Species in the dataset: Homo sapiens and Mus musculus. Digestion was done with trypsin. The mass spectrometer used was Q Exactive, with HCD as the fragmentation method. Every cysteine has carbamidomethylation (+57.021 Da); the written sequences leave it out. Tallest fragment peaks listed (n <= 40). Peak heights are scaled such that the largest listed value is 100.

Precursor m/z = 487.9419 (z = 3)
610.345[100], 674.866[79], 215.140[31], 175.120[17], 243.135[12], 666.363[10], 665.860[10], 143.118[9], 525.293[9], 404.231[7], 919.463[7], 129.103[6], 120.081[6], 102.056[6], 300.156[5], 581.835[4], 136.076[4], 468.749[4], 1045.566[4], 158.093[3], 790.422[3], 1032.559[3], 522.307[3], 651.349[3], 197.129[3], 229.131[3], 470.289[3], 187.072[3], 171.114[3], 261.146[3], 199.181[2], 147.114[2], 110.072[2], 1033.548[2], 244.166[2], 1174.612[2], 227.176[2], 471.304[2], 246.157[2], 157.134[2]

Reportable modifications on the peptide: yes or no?
No, nothing to report.

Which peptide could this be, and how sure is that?
IEGLIEREYLAR
Est. probability: 99%
Not ruled out: none

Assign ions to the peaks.
610.35 (y10++) | 674.87 (y11++) | 215.14 (a2) | 175.12 (y1) | 243.14 (b2) | 666.36 (y11-H2O++ 13C) | 665.86 (y11-H2O++) | 143.12 (GL-CO internal) | 525.29 (y8++) | 404.23 (y6++) | 919.46 (y7-NH3) | 102.06 (E immonium) | 300.16 (b3) | 581.84 (y9++) | 136.08 (Y immonium) | 468.75 (y7++) | 158.09 (y1-NH3) | 790.42 (y6-NH3) | 1032.56 (y8-NH3) | 522.31 (y4) | 651.35 (y5) | 229.13 (y2-NH3) | 187.07 (EG internal) | 171.11 (GL internal) | 199.18 (LI-CO internal) | 227.18 (LI internal) | 246.16 (y2)

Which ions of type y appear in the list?
y1, y2, y4, y5, y6, y7, y8, y9, y10 and y11.

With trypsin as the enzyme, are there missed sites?
The missed-cleavage count is 1, with no cut after R7.

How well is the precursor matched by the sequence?
With a calculated m/z of 487.9402, the error comes to +3.5 ppm.